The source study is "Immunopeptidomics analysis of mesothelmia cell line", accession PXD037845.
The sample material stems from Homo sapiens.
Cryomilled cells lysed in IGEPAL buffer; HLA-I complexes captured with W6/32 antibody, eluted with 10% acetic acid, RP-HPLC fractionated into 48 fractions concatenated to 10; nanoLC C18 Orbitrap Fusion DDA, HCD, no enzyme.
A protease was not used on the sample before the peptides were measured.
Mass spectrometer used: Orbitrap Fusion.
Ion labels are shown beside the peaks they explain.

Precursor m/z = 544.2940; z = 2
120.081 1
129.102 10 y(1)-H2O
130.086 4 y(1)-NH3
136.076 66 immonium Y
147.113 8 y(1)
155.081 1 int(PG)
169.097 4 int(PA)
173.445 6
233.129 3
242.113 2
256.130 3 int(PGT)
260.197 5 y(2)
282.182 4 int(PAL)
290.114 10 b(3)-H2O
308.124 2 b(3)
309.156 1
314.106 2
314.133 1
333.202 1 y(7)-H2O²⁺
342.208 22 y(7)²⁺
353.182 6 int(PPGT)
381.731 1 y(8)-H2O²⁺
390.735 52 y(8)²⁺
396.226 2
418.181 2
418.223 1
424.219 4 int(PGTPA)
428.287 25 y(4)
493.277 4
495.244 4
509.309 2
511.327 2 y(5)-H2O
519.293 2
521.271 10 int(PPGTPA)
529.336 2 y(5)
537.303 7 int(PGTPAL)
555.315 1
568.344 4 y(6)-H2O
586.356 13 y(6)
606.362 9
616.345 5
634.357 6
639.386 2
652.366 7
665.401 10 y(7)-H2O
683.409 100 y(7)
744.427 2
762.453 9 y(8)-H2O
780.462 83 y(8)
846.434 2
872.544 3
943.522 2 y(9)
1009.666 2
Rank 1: GSYPPGTPALK
Estimated probability: 99%
Error: +2.3 ppm; Matched intensity: 87%; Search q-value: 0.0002; Protein's organism: Homo sapiens; Residues whose order the peaks leave open: G1-S2, P8-A9